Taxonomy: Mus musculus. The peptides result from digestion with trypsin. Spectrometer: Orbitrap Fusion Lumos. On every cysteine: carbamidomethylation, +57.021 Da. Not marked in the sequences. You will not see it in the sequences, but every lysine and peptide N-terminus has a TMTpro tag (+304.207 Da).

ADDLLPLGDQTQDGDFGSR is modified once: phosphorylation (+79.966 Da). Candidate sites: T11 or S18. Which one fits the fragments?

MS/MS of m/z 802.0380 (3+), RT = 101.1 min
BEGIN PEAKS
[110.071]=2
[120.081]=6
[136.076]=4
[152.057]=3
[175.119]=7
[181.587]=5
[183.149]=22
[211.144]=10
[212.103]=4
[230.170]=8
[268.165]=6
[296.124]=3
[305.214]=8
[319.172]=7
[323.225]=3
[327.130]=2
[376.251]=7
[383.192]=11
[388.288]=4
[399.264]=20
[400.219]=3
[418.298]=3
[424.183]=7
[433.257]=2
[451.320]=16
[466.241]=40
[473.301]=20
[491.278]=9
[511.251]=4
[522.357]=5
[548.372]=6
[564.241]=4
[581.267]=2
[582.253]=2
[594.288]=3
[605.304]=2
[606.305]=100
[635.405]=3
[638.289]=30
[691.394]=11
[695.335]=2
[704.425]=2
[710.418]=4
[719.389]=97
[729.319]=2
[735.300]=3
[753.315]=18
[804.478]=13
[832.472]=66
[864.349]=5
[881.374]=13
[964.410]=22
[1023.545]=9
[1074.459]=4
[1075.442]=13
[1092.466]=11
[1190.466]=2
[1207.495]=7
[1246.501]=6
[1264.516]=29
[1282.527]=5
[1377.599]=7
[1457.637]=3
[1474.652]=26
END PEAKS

The fragment evidence, y4 at 466.241, y6 at 638.289 and y7 at 753.315, agrees with T11 but not with S18. It is on T11, making the peptide ADDLLPLGDQT(+79.97)QDGDFGSR.

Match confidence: 99%
Assignments: 606.31 -> b3 | 719.39 -> b4 | 832.47 -> b5 | 466.24 -> y4 | 638.29 -> y6 | 1264.52 -> y12-H3PO4 | 1474.65 -> y14-H3PO4 | 183.15 -> LP-CO internal | 964.41 -> y9-H3PO4 | 753.32 -> y7 | 881.37 -> y8 | 804.48 -> a5 | 383.19 -> PLGD internal | 1092.47 -> y10-H3PO4 | 691.39 -> a4 | 211.14 -> LP internal | 491.28 -> b2 | 305.21 -> whole tag | 1377.60 -> y13-H3PO4 | 376.25 -> b1 | 319.17 -> y3 | 175.12 -> y1 | 1207.50 -> y11-H3PO4 | 120.08 -> Imm-F | 268.17 -> PLG internal | 864.35 -> y8-NH3 | 564.24 -> y5-NH3 | 511.25 -> PLGDQ internal | 735.30 -> y7-H2O | 581.27 -> y5